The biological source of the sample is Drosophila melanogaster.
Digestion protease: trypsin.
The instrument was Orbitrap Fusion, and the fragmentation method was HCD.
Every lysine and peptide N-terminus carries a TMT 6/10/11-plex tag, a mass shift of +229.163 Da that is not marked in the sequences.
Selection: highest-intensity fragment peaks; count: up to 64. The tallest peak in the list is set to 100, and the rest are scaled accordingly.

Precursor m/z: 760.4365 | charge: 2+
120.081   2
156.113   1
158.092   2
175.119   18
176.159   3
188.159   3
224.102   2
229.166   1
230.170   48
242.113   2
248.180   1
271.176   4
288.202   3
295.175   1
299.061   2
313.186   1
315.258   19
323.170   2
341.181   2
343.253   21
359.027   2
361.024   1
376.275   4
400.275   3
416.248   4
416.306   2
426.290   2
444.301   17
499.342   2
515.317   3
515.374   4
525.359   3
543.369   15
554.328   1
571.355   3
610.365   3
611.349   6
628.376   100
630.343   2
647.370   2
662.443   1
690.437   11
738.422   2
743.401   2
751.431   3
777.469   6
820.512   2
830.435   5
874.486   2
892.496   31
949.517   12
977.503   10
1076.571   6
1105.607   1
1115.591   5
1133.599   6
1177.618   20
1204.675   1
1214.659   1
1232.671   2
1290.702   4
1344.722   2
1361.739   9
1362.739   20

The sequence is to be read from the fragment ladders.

A neutral mass of 1518.858 Da follows from the precursor at m/z 760.4365 with charge 2+.

y ions read from the C-terminal end; the starting point is water plus a proton (19.018):
y1 175.119: +156.101 = R
y2 288.202: +113.083 = L/I
y ion 571.355: +283.153 = an unread stretch
y ion 628.376: +57.021 = G
y ion 743.401: +115.025 = D
y ion 830.435: +87.034 = S
y ion 977.503: +147.068 = F
y ion 1076.571: +99.068 = V
y ion 1177.618: +101.047 = T
Whole peptide (MH+) minus the last y ion: 342.25 = L/I with the terminal +229.16

b ions read from the N-terminal end; the starting point is a proton (1.007):
b1 343.253: +342.246 = L/I with the terminal +229.16
b2 444.301: +101.048 = T
b3 543.369: +99.068 = V
b4 690.437: +147.068 = F
b5 777.469: +87.032 = S
b6 892.496: +115.027 = D
b7 949.517: +57.021 = G
b9 1133.599: +184.082 = a gap, perhaps P + S
b10 1232.671: +99.072 = V
How far from the last b ion to MH+ minus water? 269.18 = a gap, perhaps L/I + R

These singly charged ions give only part of the sequence: LTVFSDG[gap 184.082]VLR. Any L could be I.

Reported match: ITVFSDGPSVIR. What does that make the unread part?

PS accounts for the 184.082 gap (calc. 184.085).
Total: 1518.861 Da calculated, 1518.858 Da from the precursor.

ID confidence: secure, 99%
Peak annotations: Imm-F = 120.08; y1-NH3 = 158.09; y1 = 175.12; internal GPS-H2O = 224.10; cleaved tag = 230.17; internal GPS = 242.11; y2-NH3 = 271.18; y2 = 288.20; a1 = 315.26; internal GPSV = 341.18; b1 = 343.25; a2 = 416.31; b2-H2O = 426.29; b2 = 444.30; a3 = 515.37; b3-H2O = 525.36; b3 = 543.37; y5-NH3 = 554.33; y5 = 571.36; y6-H2O = 610.37; y6-NH3 = 611.35; y6 = 628.38; a4 = 662.44; b4 = 690.44; y7 = 743.40; parent-H2O^2 = 751.43; b5 = 777.47; y8 = 830.44; b6-H2O = 874.49; b6 = 892.50; b7 = 949.52; y9 = 977.50; y10 = 1076.57; a9 = 1105.61; b9-H2O = 1115.59; b9 = 1133.60; y11 = 1177.62; a10 = 1204.68; b10-H2O = 1214.66; b10 = 1232.67